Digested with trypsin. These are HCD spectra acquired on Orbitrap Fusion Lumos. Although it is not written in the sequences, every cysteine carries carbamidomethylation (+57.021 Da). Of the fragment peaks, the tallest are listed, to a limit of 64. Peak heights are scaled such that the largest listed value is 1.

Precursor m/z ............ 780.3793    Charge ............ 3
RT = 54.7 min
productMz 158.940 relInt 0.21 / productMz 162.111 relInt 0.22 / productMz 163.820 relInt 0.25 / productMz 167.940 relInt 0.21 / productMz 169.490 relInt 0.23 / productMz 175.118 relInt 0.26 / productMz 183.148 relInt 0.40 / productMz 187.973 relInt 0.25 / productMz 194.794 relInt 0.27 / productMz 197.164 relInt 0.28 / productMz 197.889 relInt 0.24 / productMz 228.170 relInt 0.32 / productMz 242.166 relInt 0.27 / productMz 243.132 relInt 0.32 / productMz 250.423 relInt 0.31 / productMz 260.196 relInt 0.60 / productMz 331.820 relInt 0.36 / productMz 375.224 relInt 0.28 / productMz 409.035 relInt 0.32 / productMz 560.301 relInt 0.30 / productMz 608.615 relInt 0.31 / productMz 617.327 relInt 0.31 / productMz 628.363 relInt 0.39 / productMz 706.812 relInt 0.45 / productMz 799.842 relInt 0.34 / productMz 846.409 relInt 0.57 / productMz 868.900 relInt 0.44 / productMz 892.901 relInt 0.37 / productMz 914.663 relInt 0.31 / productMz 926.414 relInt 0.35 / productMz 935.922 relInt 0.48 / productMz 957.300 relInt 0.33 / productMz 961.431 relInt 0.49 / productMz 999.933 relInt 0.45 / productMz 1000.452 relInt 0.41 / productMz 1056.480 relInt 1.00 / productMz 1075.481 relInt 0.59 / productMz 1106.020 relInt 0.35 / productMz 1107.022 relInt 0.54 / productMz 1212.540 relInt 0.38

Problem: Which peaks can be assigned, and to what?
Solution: 1056.48: y20++, 260.20: y2+, 1075.48: y10+, 846.41: y8+, 961.43: y9+, 706.81: y13++, 999.93: y19++, 868.90: b17++, 628.36: b6+, 1212.54: y11+, 1106.02: y21++, 926.41: y18-H2O++, 799.84: y15++, 228.17: b2+, 243.13: LE internal, 375.22: y3+

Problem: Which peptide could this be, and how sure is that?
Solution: KVLESAIAN(+0.98)AEHNDGADIDDLK
ID confidence: almost certain, 98%
Other candidates: n/a

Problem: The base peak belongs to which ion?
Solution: The identity of the m/z 1056.480 peak is y20++: the last 20 residues (LESAIANAEHNDGADIDDLK), charge 2+.